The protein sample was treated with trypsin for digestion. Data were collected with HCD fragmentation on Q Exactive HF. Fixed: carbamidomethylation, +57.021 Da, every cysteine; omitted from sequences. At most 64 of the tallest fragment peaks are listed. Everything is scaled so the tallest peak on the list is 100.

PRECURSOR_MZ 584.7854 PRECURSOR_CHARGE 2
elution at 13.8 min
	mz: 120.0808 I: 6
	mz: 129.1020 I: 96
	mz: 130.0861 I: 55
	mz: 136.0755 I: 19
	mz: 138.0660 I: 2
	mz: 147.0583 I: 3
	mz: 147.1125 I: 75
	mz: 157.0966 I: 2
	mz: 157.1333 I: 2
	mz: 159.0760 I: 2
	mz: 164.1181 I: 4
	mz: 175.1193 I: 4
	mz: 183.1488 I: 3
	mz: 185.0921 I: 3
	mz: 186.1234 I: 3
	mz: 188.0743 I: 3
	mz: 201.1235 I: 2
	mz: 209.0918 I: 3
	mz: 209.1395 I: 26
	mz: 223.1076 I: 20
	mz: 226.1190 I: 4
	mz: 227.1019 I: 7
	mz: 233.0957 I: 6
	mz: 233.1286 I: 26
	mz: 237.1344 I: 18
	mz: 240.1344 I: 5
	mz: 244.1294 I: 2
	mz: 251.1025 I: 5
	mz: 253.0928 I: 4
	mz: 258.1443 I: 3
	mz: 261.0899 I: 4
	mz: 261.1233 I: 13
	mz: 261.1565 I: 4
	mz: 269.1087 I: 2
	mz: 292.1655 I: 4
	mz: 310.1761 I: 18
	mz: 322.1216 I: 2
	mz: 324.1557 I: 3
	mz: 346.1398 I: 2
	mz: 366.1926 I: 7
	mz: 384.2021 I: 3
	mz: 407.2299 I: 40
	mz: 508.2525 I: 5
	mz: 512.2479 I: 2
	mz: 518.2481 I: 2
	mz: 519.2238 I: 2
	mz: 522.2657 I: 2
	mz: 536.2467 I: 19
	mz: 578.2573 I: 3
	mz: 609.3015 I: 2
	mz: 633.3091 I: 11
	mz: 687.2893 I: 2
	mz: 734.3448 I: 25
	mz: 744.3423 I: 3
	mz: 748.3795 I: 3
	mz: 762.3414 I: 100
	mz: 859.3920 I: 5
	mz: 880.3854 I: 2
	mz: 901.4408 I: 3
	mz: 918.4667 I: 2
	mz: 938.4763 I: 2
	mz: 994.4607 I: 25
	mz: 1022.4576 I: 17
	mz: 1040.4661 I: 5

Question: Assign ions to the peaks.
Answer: {"y1-H2O": 129.1020, "y1-NH3": 130.0861, "immonium Y": 136.0755, "y1": 147.1125, "int EP-H2O": 209.0918, "a2": 223.1076, "int EP": 227.1019, "int PY-CO": 233.1286, "b2": 251.1025, "int PY": 261.1233, "y2-H2O": 292.1655, "y2": 310.1761, "int PEP": 324.1557, "y3": 407.2299, "a4": 508.2525, "int REPE": 512.2479, "b4-NH3": 519.2238, "b4": 536.2467, "a6": 734.3448, "b6": 762.3414, "b7": 859.3920, "y7-NH3": 901.4408, "y7": 918.4667, "a8": 994.4607, "b8": 1022.4576}

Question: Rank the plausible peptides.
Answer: SYREPEPYK [almost certain]